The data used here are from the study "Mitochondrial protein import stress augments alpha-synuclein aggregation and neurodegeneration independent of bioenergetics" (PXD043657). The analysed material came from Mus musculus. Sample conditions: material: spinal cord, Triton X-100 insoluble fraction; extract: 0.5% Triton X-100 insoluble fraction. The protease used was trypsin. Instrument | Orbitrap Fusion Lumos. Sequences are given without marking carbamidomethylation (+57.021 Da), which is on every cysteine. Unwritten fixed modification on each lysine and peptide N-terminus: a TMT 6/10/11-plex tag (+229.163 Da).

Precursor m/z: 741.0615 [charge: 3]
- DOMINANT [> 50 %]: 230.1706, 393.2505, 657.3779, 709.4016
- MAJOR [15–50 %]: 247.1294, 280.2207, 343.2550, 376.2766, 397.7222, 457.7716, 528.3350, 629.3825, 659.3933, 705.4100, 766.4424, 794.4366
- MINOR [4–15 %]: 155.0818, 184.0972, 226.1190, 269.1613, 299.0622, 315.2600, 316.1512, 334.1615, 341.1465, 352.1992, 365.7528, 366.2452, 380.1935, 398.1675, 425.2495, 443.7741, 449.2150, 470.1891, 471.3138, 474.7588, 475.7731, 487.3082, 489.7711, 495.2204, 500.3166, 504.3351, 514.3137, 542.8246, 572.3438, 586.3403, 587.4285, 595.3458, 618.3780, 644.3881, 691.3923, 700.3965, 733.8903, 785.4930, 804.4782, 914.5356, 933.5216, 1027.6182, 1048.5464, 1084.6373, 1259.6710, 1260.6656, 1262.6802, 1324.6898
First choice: IQGEHPGPQDEVSNQK
Conf.: 0.99
PTMs: only the fixed ones; Elemental formula: C89[13C]8H155N25[15N]2O32; Calculated mass: 2220.1541 Da; Source protein: Gasdermin-E (Gsdme, Q9Z2D3); Observed mass: 2220.163 Da; Residues the ladder does not order: P6-G7, P8-Q9
Fragment matches: 376.2766 -> y1, 504.3351 -> y2, 618.3780 -> y3, 705.4100 -> y4, 804.4782 -> y5, 933.5216 -> y6, 1048.5464 -> y7, 343.2550 -> b1, 471.3138 -> b2, 528.3350 -> b3, 657.3779 -> b4, 794.4366 -> b5, 397.7222 -> b5++, 474.7588 -> b7++, 487.3082 -> y2-NH3, 315.2600 -> a1, 629.3825 -> a4, 766.4424 -> a5, 316.1512 -> internal EVS, 341.1465 -> internal PQD, 380.1935 -> internal PGPQ, 398.1675 -> internal GPQD, 470.1891 -> internal PQDE, 495.2204 -> internal PGPQD, 230.1706 -> tag ion